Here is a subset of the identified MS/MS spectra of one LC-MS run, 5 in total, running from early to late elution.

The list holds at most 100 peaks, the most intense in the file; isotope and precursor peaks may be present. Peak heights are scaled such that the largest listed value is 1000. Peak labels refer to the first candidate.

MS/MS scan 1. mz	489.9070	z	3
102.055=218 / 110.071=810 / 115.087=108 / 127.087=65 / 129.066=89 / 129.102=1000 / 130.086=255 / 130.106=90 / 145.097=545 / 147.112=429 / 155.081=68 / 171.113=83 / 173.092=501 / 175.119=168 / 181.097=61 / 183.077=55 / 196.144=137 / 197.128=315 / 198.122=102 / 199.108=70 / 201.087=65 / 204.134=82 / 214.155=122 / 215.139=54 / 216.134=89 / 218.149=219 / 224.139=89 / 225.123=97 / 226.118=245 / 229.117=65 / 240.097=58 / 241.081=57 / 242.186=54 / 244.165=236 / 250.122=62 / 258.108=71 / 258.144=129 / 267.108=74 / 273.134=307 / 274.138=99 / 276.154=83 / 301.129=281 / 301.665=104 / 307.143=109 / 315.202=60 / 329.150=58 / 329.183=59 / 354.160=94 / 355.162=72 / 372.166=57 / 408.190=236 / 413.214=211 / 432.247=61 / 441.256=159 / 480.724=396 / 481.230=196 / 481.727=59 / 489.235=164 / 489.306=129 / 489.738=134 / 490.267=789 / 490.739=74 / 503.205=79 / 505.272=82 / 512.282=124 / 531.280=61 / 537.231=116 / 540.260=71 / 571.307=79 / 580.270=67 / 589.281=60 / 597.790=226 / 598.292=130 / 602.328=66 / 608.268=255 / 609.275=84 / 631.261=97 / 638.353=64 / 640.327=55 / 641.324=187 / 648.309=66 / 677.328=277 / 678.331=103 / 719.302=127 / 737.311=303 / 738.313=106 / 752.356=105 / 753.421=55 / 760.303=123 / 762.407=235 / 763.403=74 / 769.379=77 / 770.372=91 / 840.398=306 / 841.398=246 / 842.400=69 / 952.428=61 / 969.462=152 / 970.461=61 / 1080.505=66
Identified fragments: {"147.112": "y1 +K", "276.154": "y2 +E", "413.214": "y3 +H", "512.282": "y4 +V", "641.324": "y5 +E", "769.379": "y6 +Q", "969.462": "y8 +EA", "597.790": "y10(2+) +PQ", "648.309": "y11(2+) +T", "173.092": "b2 +TA", "129.102": "y1-18", "130.086": "y1-17", "258.144": "y2-18", "752.356": "y6-17", "952.428": "y8-17", "540.260": "y9-18(2+)", "589.281": "y10-17(2+)", "155.081": "b2-18", "145.097": "a2", "355.162": "int PQE", "102.055": "imm(E)", "110.071": "imm(H)", "130.106": "y1-18 iso1", "598.292": "y10(2+) iso1", "970.461": "y8 iso1"}
Possible identities:
* TATPQEAQEVHEK	99%
PTMs: none
Intensity explained: 37%
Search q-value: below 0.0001
Observed mass: 1466.699 Da

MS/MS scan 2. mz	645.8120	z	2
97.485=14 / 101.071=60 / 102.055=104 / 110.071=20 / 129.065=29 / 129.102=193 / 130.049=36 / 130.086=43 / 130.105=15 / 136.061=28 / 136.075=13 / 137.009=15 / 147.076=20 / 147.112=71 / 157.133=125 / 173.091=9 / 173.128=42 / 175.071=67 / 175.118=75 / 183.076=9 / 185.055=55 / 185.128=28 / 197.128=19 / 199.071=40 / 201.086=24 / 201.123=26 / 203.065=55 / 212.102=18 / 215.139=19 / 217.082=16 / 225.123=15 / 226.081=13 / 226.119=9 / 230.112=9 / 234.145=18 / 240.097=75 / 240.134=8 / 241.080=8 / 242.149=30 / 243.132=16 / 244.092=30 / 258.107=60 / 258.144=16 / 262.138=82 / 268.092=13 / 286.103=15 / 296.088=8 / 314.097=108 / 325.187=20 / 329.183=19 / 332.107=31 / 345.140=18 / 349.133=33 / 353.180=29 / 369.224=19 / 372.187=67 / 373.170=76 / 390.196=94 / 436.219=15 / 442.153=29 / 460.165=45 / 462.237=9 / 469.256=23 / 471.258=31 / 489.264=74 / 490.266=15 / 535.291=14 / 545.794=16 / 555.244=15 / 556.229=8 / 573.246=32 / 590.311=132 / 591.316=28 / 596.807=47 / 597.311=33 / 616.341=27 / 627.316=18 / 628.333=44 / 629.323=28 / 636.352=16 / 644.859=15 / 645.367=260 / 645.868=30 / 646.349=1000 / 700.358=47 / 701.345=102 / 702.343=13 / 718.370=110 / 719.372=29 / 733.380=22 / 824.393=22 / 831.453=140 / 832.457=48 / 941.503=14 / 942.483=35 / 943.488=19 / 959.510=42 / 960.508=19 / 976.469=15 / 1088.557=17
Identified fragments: {"147.112": "y1 +K", "262.138": "y2 +D", "390.196": "y3 +Q", "489.264": "y4 +V", "590.311": "y5 +T", "718.370": "y6 +Q", "831.453": "y7 +L", "959.510": "y8 +Q", "1088.557": "y9 +E", "203.065": "b2 +DS", "332.107": "b3 +E", "460.165": "b4 +Q", "573.246": "b5 +L", "129.102": "y1-18", "130.086": "y1-17", "372.187": "y3-18", "373.170": "y3-17", "471.258": "y4-18", "700.358": "y6-18", "701.345": "y6-17", "941.503": "y8-18", "942.483": "y8-17", "185.055": "b2-18", "314.097": "b3-18", "442.153": "b4-18", "175.071": "a2", "173.128": "int TV-28", "199.071": "int SE-18", "201.123": "int TV", "212.102": "int QT-18", "217.082": "int SE", "230.112": "int QT", "240.097": "int EQ-18", "242.149": "int QL", "244.092": "int QD", "258.107": "int EQ", "329.183": "int QTV", "345.140": "int SEQ", "101.071": "imm(Q)", "102.055": "imm(E)", "130.105": "y1-18 iso1", "490.266": "y4 iso1", "591.316": "y5 iso1", "702.343": "y6-17 iso1", "719.372": "y6 iso1", "832.457": "y7 iso1", "943.488": "y8-17 iso1", "960.508": "y8 iso1"}
Possible identities:
* DSEQLQTVQDK	99%
PTMs: none
Intensity explained: 51%
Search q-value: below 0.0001
Observed mass: 1289.609 Da

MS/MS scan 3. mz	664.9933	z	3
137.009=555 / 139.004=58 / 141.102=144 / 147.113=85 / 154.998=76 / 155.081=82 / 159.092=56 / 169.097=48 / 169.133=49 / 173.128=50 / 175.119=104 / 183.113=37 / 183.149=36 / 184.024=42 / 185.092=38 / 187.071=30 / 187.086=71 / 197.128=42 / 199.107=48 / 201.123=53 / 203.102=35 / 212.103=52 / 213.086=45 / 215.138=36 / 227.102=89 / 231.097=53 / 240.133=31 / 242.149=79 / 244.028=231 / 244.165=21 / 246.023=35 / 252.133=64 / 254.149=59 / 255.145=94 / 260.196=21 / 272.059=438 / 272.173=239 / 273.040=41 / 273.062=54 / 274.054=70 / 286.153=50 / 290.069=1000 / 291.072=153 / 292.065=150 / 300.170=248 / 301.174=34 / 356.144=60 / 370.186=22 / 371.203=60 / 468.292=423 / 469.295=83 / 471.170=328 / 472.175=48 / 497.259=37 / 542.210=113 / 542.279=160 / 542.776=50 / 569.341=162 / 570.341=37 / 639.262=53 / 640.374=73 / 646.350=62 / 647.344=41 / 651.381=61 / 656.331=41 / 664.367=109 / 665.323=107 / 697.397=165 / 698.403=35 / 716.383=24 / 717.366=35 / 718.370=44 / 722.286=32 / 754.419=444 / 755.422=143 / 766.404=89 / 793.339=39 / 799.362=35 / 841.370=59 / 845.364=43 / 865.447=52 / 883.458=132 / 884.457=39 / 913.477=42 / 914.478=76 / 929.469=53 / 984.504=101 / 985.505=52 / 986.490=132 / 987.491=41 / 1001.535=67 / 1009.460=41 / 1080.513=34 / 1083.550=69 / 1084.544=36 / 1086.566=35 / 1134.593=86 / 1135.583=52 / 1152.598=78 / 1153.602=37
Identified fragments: {"175.119": "y1 +R", "272.173": "y2 +P", "468.292": "y4 +PV", "569.341": "y5 +T", "640.374": "y6 +A", "697.397": "y7 +G", "754.419": "y8 +G", "883.458": "y9 +E", "984.504": "y10 +T", "1152.598": "y12 +PA", "300.170": "b2 +LW", "371.203": "b3 +A", "841.370": "b7", "1009.460": "b9 +PA", "255.145": "y2-17", "865.447": "y9-18", "1134.593": "y12-18", "356.144": "int PEE", "471.170": "int PEED", "639.262": "int PEEDPA", "159.092": "imm(W)", "301.174": "b2 iso1", "469.295": "y4 iso1", "472.175": "int PEED iso1", "570.341": "y5 iso1", "698.403": "y7 iso1", "755.422": "y8 iso1", "884.457": "y9 iso1", "985.505": "y10 iso1", "1153.602": "y12 iso1"}
Possible identities:
* LWAPEEDPATEGGATPVPR	99%
PTMs: none
Intensity explained: 37%
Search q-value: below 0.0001
Observed mass: 1991.958 Da

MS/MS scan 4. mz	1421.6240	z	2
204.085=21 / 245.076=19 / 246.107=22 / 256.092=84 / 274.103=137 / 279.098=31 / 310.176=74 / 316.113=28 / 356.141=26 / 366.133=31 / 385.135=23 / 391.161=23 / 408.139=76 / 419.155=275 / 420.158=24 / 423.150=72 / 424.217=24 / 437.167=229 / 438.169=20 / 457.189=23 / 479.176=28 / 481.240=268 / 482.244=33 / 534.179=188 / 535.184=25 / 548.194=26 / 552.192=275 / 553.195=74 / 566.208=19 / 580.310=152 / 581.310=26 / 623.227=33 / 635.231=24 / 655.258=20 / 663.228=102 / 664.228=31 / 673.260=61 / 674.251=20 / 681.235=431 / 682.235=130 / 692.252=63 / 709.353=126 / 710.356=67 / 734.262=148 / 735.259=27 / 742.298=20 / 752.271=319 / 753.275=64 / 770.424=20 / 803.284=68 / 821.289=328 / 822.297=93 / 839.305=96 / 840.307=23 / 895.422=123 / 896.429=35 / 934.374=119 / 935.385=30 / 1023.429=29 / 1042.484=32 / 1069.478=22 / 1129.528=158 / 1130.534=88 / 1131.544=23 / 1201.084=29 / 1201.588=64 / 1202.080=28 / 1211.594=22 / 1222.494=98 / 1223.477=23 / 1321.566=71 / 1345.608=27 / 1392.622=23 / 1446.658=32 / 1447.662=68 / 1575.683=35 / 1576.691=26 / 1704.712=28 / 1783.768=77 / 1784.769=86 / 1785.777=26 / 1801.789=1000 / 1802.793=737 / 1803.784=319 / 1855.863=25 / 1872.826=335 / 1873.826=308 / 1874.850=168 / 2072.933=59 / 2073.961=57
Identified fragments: {"310.176": "y2 +YK", "424.217": "y3 +N", "481.240": "y4 +G", "580.310": "y5 +V", "709.353": "y6 +E", "895.422": "y7 +W", "1042.484": "y8 +F", "1129.528": "y9 +S", "482.244": "y4 iso1", "581.310": "y5 iso1", "710.356": "y6 iso1", "896.429": "y7 iso1", "1130.534": "y9 iso1", "1131.544": "y9 iso2"}
Possible identities:
* [+42.0106]-MSVTYDDSVGVEVSSDSFWEVGNYK	90%
PTMs: acetylation on the N-terminus
Intensity explained: 13%
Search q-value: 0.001
Observed mass: 2841.233 Da

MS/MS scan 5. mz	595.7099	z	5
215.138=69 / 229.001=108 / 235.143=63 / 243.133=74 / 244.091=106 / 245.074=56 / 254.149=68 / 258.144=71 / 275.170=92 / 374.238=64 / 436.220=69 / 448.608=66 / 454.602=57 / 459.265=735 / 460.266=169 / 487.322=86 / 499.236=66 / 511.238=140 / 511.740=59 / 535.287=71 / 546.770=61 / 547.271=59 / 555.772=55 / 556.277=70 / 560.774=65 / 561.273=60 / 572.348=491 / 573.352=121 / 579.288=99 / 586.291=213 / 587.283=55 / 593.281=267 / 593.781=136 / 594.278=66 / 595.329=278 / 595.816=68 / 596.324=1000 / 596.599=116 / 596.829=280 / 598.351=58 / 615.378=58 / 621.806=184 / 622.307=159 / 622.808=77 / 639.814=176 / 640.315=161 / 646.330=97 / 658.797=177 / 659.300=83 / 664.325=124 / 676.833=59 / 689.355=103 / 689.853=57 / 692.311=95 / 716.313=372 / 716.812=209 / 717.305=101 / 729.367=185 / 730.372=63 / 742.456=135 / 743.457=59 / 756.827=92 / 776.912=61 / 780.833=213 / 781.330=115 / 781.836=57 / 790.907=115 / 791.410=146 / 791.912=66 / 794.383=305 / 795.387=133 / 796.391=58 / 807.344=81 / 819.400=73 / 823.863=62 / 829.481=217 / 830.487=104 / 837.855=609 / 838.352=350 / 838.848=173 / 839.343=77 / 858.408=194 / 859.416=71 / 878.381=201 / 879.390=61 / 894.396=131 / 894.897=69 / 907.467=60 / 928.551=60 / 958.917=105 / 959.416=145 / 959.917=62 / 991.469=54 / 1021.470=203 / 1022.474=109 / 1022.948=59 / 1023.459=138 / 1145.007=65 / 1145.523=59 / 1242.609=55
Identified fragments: {"664.325": "y6", "1242.609": "y11", "621.806": "y11(2+)", "499.236": "b9(2+)", "555.772": "b10(2+) +I", "639.814": "b12(2+) +PA", "689.355": "b13(2+) +V", "646.330": "y6-18", "790.907": "y14-17(2+)", "546.770": "b10-18(2+)", "547.271": "b10-18(2+) iso1", "556.277": "b10(2+) iso1", "622.307": "y11(2+) iso1", "622.808": "y11(2+) iso2", "640.315": "b12(2+) iso1", "689.853": "b13(2+) iso1", "791.410": "y14-17(2+) iso1", "791.912": "y14-17(2+) iso2"}
Possible identities:
* HALDAHQHSIPAVLEIPSKEHPYDAAK	90%
PTMs: none
Intensity explained: 13%
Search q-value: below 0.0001
Observed mass: 2973.513 Da

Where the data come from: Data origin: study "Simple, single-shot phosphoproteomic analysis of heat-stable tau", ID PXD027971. The study's record names Macaca mulatta and Rattus norvegicus. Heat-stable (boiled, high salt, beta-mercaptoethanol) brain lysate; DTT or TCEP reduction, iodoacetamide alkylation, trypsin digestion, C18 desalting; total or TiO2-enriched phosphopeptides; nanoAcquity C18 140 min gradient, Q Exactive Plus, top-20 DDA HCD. Sample details: material: dorsolateral prefrontal cortex; time: 25.3 years of age; age group: aged; extract: heat-stable fraction, total lysate (unenriched). Proteins were proteolysed with trypsin.